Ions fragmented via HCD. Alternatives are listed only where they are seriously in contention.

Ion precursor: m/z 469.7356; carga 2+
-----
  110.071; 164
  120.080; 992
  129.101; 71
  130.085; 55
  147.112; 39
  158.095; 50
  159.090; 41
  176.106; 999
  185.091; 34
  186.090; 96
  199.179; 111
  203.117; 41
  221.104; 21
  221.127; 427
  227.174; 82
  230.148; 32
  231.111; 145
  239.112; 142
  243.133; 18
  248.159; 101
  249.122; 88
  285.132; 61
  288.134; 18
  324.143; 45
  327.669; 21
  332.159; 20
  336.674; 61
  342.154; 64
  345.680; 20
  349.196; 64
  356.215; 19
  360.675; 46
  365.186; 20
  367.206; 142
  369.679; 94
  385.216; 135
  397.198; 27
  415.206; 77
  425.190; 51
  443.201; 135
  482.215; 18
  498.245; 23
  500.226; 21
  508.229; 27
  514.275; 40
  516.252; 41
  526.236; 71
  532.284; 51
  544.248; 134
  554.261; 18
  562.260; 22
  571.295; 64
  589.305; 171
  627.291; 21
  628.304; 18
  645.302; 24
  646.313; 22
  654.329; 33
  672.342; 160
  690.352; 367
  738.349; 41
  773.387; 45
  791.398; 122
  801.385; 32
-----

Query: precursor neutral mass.
First m/z − 1.00728, then × 2: 937.457 Da.

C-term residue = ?
That is lysine (K).

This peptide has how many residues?
8 residues.

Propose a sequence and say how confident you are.
FTTGFHTK
How sure: 0.99

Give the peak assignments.
147.112 (y1), 248.159 (y2), 385.216 (y3), 532.284 (y4), 589.305 (y5), 690.352 (y6), 345.680 (y6++), 791.398 (y7), 249.122 (b2), 554.261 (b5), 129.101 (y1-H2O), 130.085 (y1-NH3), 230.148 (y2-H2O), 367.206 (y3-H2O), 514.275 (y4-H2O), 571.295 (y5-H2O), 672.342 (y6-H2O), 336.674 (y6-H2O++), 773.387 (y7-H2O), 231.111 (b2-H2O), 332.159 (b3-H2O), 221.127 (a2), 221.104 (internal HT-H2O), 239.112 (internal HT), 285.132 (internal FH), 342.154 (internal GFH), 443.201 (internal TGFH), 110.071 (immonium H), 120.080 (immonium F)

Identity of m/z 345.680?
That's y6++ at m/z 345.680, in other words the last 6 residues (TGFHTK), charge 2+.

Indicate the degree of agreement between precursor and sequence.
Against the calculated m/z of 469.7402, the error is -9.7 ppm.

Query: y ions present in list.
y1, y2, y3, y4, y5, y6 and y7.

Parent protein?
Ubiquitin carboxyl-terminal hydrolase 9X (USP9X, Q93008), residues 2053 to 2060; it is shared, with other genes numbering 1.